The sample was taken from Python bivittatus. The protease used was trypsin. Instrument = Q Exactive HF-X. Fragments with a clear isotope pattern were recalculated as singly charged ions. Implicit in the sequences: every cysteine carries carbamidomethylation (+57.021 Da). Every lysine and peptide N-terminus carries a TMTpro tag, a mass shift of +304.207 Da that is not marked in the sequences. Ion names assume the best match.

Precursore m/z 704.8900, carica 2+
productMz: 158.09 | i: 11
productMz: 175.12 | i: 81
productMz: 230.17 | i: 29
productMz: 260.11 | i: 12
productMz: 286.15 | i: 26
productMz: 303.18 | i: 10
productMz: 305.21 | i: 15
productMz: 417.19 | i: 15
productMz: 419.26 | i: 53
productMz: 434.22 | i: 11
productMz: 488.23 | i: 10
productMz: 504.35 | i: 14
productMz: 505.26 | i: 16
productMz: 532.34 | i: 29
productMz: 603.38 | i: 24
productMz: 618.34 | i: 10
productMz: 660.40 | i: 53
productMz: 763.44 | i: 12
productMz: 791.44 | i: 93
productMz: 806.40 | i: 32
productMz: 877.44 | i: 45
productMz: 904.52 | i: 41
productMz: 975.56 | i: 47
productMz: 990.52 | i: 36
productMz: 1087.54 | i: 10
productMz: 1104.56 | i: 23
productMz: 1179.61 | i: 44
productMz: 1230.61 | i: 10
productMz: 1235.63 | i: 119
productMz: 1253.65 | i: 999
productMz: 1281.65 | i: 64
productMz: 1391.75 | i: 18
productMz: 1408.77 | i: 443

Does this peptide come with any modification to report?
Nope.

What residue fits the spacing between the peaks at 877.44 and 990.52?
Taking the difference yields 113.08, in agreement with leucine or isoleucine (L/I), residue mass 113.08.

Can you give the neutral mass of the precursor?
In daltons, 1407.765, from (m/z − 1.00728) × 2.

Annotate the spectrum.
158.09 y1-NH3 | 175.12 y1 | 260.11 internal AGM | 286.15 y2-NH3 | 303.18 y2 | 305.21 tag ion | 417.19 y3-NH3 | 419.26 b1 | 434.22 y3 | 488.23 y4-NH3 | 504.35 a2 | 505.26 y4 | 532.34 b2 | 603.38 b3 | 618.34 y5 | 660.40 b4 | 763.44 a5 | 791.44 b5 | 806.40 y7 | 877.44 y8 | 904.52 b6 | 975.56 b7 | 990.52 y9 | 1408.77 parent

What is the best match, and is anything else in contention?
1. NLAGMIAMQR: 0.99

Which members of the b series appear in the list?
b1, b2, b3, b4, b5, b6 and b7.